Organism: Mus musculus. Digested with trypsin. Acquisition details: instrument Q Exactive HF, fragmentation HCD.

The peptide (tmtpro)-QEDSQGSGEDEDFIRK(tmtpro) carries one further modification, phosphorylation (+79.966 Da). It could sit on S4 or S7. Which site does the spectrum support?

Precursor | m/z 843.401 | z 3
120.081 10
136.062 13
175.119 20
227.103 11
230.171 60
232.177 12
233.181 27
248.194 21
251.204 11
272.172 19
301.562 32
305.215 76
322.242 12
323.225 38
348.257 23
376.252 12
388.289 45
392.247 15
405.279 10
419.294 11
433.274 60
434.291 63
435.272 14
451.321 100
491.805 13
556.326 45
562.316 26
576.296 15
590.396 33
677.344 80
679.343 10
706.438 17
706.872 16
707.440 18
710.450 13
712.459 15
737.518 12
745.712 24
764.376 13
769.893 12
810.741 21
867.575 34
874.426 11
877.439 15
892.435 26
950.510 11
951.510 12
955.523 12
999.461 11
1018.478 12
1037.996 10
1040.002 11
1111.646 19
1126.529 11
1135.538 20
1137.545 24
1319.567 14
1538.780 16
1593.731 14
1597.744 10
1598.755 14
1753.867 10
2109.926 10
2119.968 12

The site turns out to be S7: (tmtpro)-QEDSQGS(ph)GEDEDFIRK(tmtpro). Take b4 at 764.376 and b5 at 892.435: this evidence fits S7 and not S4.

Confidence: secure
Fragment annotation: y1 at 451.32, b3 at 677.34, tag ion at 305.22, y4(2+) at 434.29, b1 at 433.27, y6(2+) at 556.33, y4 at 867.58, y2-17 at 590.40, b5 at 892.44, b2 at 562.32, p-98(3+) at 810.74, y6 at 1111.65, y9(2+) at 706.87, y11-98 at 1538.78, y13-98(2+) at 877.44, b10-98 at 1319.57, y5(2+) at 491.81, b4 at 764.38, y11-98(2+) at 769.89, b7-98 at 1018.48, b5-18 at 874.43, F immonium at 120.08, a1 at 405.28, y13-98 at 1753.87